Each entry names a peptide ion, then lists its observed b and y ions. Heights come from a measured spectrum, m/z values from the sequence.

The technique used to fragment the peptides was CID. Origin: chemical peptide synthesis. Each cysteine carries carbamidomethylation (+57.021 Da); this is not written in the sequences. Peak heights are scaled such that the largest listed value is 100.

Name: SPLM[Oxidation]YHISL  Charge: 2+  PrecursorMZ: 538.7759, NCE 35
185.092 5 "b2"; 219.134 29 "y2"
235.142 1 "y4^2+"; 298.176 7 "b3"
332.218 6 "y3"; 373.171 12 "b6^2+"
390.191 1 "y6^2+"; 429.713 42 "b7^2+"
445.212 12 "b4"; 446.733 25 "y7^2+"
469.277 7 "y4"; 473.229 100 "b8^2+"
495.260 33 "y8^2+"; 608.275 4 "b5"
632.340 17 "y5"; 745.334 43 "b6"
779.376 18 "y6"; 858.418 51 "b7"
892.460 17 "y7"; 945.450 5 "b8"
989.512 1 "y8"

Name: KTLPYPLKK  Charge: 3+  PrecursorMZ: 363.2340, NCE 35
138.108 1 "y2^2+"; 147.113 3 "y1"
172.121 1 "b3^2+"; 194.650 1 "y3^2+"
220.647 1 "b4^2+"; 230.150 1 "b2"
243.176 54 "y4^2+"; 275.208 3 "y2"
302.179 1 "b5^2+"; 324.708 1 "y5^2+"
343.234 6 "b3"; 350.705 2 "b6^2+"
373.234 10 "y6^2+"; 388.292 11 "y3"
407.247 1 "b7^2+"; 429.776 7 "y7^2+"
440.287 47 "b4"; 480.300 22 "y8^2+"
485.345 100 "y4"; 603.350 12 "b5"
648.408 2 "y5"; 700.403 1 "b6"
745.461 4 "y6"; 813.487 1 "b7"
858.545 1 "y7"

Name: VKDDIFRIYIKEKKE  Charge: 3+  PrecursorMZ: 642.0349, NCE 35
228.171 2 "b2"; 267.150 1 "y4^2+"
276.155 10 "y2"; 286.158 3 "b5^2+"
331.198 1 "y5^2+"; 343.198 2 "b3"
404.250 7 "y3"; 437.743 1 "b7^2+"
458.225 2 "b4"; 469.271 1 "y7^2+"
494.285 1 "b8^2+"; 533.293 2 "y4"
571.309 1 "b5"; 575.816 4 "b9^2+"
603.864 6 "y9^2+"; 632.358 7 "b10^2+"
661.388 3 "y5"; 677.398 2 "y10^2+"
696.406 2 "b11^2+"; 718.377 4 "b6"
733.940 12 "y11^2+"; 760.927 9 "b12^2+"
774.472 3 "y6"; 791.454 16 "y12^2+"
824.975 12 "b13^2+"; 848.967 100 "y13^2+"
874.478 1 "b7"; 889.022 7 "b14^2+"
913.015 9 "y14^2+"; 937.535 1 "y7"
987.562 1 "b8"; 1050.619 1 "y8"
1150.625 1 "b9"; 1206.720 1 "y9"
1263.710 1 "b10"; 1353.789 1 "y10"
1391.805 1 "b11"; 1520.847 1 "b12"

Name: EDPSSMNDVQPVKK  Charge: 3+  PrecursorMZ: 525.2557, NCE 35
147.113 1 "y1"; 187.642 1 "y3^2+"
236.168 7 "y4^2+"; 245.077 6 "b2"
275.208 1 "y2"; 300.197 3 "y5^2+"
342.130 1 "b3"; 349.732 7 "y6^2+"
374.276 1 "y3"; 407.245 8 "y7^2+"
464.267 38 "y8^2+"; 471.329 7 "y4"
516.194 24 "b5"; 529.787 14 "y9^2+"
573.303 38 "y10^2+"; 599.388 5 "y5"
616.819 38 "y11^2+"; 647.234 2 "b6"
665.345 100 "y12^2+"; 698.456 3 "y6"
714.327 4 "b13^2+"; 722.859 10 "y13^2+"
761.277 1 "b7"; 813.483 2 "y7"
876.304 1 "b8"; 927.526 1 "y8"
975.372 1 "b9"; 1058.566 1 "y9"
1103.431 1 "b10"; 1200.484 1 "b11"
1299.552 1 "b12"

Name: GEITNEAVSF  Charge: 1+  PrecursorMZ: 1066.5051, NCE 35
300.155 1 "b3"; 352.187 1 "y3"
401.203 1 "b4"; 423.224 1 "y4"
515.246 7 "b5"; 552.266 2 "y5"
644.289 11 "b6"; 666.309 13 "y6"
715.326 15 "b7"; 767.357 7 "y7"
814.394 100 "b8"; 880.441 2 "y8"
901.426 51 "b9"; 1009.484 1 "y9"